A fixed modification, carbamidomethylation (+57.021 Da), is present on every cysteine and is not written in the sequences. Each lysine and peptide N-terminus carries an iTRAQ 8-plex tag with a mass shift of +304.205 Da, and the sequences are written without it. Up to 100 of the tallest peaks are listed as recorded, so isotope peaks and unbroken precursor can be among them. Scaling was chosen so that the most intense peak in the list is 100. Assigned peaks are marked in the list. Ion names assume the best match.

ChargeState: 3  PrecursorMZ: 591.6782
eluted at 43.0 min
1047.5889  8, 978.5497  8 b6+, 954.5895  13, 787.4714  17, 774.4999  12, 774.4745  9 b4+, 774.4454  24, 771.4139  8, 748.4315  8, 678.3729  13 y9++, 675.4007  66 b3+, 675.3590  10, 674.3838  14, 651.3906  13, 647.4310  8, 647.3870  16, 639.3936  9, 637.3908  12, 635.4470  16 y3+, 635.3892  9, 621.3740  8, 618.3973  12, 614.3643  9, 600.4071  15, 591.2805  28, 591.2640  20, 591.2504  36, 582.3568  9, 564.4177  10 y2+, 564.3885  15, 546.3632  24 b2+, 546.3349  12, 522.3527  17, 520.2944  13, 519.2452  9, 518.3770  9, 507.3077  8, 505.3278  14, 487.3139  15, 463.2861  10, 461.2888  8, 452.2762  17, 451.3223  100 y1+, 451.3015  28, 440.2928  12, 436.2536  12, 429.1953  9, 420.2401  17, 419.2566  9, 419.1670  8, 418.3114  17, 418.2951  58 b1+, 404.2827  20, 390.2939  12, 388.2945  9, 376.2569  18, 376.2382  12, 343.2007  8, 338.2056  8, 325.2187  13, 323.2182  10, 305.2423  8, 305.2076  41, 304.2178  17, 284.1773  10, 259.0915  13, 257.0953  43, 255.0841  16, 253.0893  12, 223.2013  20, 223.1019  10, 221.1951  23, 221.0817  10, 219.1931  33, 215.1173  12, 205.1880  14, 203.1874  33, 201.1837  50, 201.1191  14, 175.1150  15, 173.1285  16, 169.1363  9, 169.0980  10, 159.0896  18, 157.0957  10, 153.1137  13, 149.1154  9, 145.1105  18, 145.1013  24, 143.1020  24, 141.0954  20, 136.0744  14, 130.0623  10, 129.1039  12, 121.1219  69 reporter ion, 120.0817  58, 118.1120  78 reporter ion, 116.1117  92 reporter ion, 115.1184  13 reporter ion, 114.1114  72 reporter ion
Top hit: LQEVFGCAIK
Certainty: very high, 99%
Chemical formula: C66[13C]14H133N19[15N]2O21S
Mass error: +0.7 ppm
Bonds covered: 8 of 9
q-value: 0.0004

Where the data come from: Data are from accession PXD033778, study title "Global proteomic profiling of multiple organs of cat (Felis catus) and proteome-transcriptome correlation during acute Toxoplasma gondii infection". Biological source: Felis catus. Cats were orally infected with Toxoplasma gondii PRU cysts or given PBS, and six organs were harvested on day 7 post-infection. iTRAQ 8-plex proteomics compared infected and control cats in each organ. Sample conditions: time: 7 days post-infection. The proteins were cleaved with trypsin. The data come from TripleTOF 5600.